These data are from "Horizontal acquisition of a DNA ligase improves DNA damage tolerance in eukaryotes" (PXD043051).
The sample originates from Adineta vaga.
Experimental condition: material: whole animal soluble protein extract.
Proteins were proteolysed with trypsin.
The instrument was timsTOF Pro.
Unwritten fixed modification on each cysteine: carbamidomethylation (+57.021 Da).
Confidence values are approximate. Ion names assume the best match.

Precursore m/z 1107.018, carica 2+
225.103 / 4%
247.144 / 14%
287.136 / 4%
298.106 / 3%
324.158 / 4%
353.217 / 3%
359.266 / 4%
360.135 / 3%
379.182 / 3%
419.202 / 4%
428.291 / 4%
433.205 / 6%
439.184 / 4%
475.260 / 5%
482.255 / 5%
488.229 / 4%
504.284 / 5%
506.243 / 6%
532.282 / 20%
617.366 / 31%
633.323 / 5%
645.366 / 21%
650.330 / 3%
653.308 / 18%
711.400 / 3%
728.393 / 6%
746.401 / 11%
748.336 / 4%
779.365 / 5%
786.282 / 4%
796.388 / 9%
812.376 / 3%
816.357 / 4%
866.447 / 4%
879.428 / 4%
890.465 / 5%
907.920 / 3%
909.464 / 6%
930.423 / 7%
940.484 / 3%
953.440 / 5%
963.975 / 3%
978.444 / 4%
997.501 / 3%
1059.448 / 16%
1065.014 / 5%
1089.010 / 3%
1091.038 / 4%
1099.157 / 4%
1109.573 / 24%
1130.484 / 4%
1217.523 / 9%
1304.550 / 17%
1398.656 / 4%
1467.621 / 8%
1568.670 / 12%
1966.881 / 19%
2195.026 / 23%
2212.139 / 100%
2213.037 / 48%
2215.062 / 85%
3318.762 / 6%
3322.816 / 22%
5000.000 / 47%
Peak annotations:
247.14 → b2
360.14 → int. QCA
439.18 → int. TYSS
475.26 → b4
488.23 → y4-H2O
504.28 → a5
506.24 → y4
532.28 → b5
617.37 → a6
645.37 → b6
653.31 → y5
728.39 → b7-H2O
746.40 → b7
816.36 → y6
909.46 → b8
930.42 → y7
1059.45 → y8
1130.48 → y9
1217.52 → y10
1304.55 → y11
1467.62 → y12
1568.67 → y13
1966.88 → y17
Proposed peptides:
#1 FVIDGITYSSAENYFQCAK (confidence 99%)
Molecular formula: C100H145N23O32S
Calculated mass: 2212.0147 Da
Matched intensity: 34%
Cleavages seen: 13 of 18
Residues the ladder does not order: F1-V2, I3-D4, Q16-K19